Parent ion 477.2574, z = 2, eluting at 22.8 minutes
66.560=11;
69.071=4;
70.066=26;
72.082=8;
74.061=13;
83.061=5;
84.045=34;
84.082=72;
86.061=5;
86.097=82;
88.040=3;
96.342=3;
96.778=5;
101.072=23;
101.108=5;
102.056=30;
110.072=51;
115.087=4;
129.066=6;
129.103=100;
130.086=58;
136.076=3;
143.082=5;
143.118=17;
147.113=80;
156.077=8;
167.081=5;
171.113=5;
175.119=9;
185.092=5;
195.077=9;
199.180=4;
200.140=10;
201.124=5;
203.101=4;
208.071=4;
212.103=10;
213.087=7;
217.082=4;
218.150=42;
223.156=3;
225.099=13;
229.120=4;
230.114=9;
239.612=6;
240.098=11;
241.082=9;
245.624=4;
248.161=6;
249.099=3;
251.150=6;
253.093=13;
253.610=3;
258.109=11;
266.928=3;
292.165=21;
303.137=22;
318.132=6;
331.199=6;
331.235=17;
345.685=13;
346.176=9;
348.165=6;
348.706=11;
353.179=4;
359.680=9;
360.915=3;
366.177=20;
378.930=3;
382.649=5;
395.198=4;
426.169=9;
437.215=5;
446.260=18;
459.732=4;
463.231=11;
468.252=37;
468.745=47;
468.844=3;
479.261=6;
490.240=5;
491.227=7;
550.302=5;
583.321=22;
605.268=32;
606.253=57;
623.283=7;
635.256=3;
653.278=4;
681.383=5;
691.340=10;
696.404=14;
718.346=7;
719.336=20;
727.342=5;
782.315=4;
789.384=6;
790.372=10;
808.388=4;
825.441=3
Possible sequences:
  QELHDIAK (confident, 99%)
PTMs: none
Monoisotopic mass: 952.4978 Da
Precursor error: +2.6 ppm
Matched intensity: 77%
Backbone bonds with an ion: 7 of 7
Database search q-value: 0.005
Neutral mass: 952.500 Da
Fragment matches: 147.113 (y1), 218.150 (y2), 331.235 (y3), 446.260 (y4), 583.321 (y5), 292.165 (y5²⁺), 696.404 (y6), 348.706 (y6²⁺), 825.441 (y7), 258.109 (b2), 623.283 (b5), 129.103 (y1-H2O), 130.086 (y1-NH3), 200.140 (y2-H2O), 201.124 (y2-NH3), 240.098 (b2-H2O), 241.082 (b2-NH3), 353.179 (b3-H2O), 490.240 (b4-H2O), 491.227 (b4-NH3), 245.624 (b4-H2O²⁺), 605.268 (b5-H2O), 606.253 (b5-NH3), 303.137 (b5-H2O²⁺), 718.346 (b6-H2O), 719.336 (b6-NH3), 359.680 (b6-H2O²⁺), 789.384 (b7-H2O), 790.372 (b7-NH3), 395.198 (b7-H2O²⁺), 101.072 (a1), 230.114 (a2), 468.252 (parent-H2O²⁺), 468.745 (parent-NH3²⁺), 223.156 (internal LH-CO), 225.099 (internal HD-CO), 229.120 (internal DI), 251.150 (internal LH), 253.093 (internal HD), 366.177 (internal LHD), 437.215 (internal HDIA), 479.261 (internal LHDI), 84.045 (Imm-E-H2O), 84.082 (Imm-K-NH3), 86.097 (Imm-L/I), 88.040 (Imm-D), 101.108 (Imm-K), 102.056 (Imm-E), 110.072 (Imm-H)

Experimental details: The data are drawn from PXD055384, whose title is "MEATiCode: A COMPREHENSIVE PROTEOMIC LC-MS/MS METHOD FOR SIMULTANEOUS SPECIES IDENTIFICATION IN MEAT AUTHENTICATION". Recorded for this sample: extract: ammonium bicarbonate protein extract, tryptic digest. The enzyme used for digestion was trypsin. The spectra come from Q Exactive, and fragmentation was by HCD.